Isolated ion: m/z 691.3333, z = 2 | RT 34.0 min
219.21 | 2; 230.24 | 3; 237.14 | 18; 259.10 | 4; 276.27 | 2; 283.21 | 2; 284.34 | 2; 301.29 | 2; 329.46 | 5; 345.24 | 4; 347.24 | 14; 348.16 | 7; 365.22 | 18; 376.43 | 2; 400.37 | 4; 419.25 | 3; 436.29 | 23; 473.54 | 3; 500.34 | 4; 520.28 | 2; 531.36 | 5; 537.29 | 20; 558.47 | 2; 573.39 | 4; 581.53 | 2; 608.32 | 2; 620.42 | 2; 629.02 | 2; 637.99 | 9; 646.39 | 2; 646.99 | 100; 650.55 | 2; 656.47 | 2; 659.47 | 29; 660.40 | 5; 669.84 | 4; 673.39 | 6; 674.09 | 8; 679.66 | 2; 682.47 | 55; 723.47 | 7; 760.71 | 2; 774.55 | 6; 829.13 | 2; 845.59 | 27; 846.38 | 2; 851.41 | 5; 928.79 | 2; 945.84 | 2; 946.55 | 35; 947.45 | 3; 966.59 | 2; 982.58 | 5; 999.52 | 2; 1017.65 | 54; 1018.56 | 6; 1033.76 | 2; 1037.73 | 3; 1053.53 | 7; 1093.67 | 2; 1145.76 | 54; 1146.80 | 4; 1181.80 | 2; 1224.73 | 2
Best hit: (tmt)-VAMQDATAQM(ox)A
P(correct): 0.99
Close rivals: none close
Elemental formula: C53[13C]4H97N14[15N]O20S2
Theoretical neutral mass: 1380.6580 Da
Share of listed intensity explained: 68%
Cleavages seen: 9 of 10
Species: Mus musculus
Measured neutral mass: 1380.652 Da
Specificity: one end was not made by the enzyme
Order not fixed by the main ion series: M10-A11
Annotation:
y2-18 219.21
y2 237.14
a1 301.29
b1 329.46
y3-18 347.24
y3 365.22
b2 400.37
y4-17 419.25
y4 436.29
b3 531.36
y5 537.29
y6 608.32
b4 659.47
b4 isotope 660.40
p-18^2+ 682.47
y7 723.47
b5 774.55
b6 845.59
y8 851.41
b7 946.55
b7 isotope 947.45
y9 982.58
b8-18 999.52
b8 1017.65
b8 isotope 1018.56
y10 1053.53
b9 1145.76
b9 isotope 1146.80

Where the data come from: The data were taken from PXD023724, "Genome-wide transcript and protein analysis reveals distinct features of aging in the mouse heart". This sample is of Mus musculus origin. Proteolysis: trypsin. The fragmentation method was CID, and the measurements were made on Orbitrap Fusion. The fragment scans are low resolution (about ±0.5 m/z).